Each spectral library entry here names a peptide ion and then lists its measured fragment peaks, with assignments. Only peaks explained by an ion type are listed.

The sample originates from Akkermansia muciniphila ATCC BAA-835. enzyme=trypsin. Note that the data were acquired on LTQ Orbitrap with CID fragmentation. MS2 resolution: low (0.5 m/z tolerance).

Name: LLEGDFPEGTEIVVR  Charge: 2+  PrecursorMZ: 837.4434
510.17=12 [b5-H2O], 657.16=14 [b6-H2O], 675.22=49 [b6], 773.54=13 [y7],
828.33=9 [precursor-H2O++], 902.25=13 [y8], 999.38=100 [y9], 1000.38=10 [y9 13C],
1146.49=33 [y10], 1318.67=45 [y12], 1447.73=16 [y13]
How sure: 99%

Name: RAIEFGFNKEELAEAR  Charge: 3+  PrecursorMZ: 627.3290
246.36=59 [y2], 375.42=22 [y3], 470.32=29 [b4], 559.37=18 [y5],
588.13=35 [b10-H2O++], 589.43=12 [a5], 597.03=92 [b10++], 617.42=52 [b5],
618.24=16 [b5 13C], 674.34=28 [b6], 817.97=100 [b14++], 821.35=32 [b7],
935.71=64 [b8], 1059.72=12 [y9], 1063.63=28 [b9]
How sure: 99%

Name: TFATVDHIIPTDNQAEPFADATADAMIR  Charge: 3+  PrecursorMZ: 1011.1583
639.88=29 [y12++], 676.34=6 [y6], 777.43=17 [b14++ or y7], 813.02=15 [b15++],
877.47=100 [b16++], 925.75=5 [b17++], 963.30=16 [y9], 990.45=8 [b18-H2O++],
998.27=90 [b9], 1034.55=11 [y10], 1128.02=23 [b21++], 1169.45=6 [b22-H2O++],
1178.55=14 [b22++ or b11-H2O], 1214.09=14 [b23++], 1262.52=9 [b24-H2O++], 1271.57=11 [b24++],
1278.56=78 [y12], 1279.56=18 [y12 13C], 1306.33=7 [y24++], 1372.38=15 [b26++],
1429.46=8 [b27++], 1478.38=5 [y14], 1624.51=5 [b15], 1753.53=29 [b16],
1754.58=10 [b16 13C]
How sure: 99%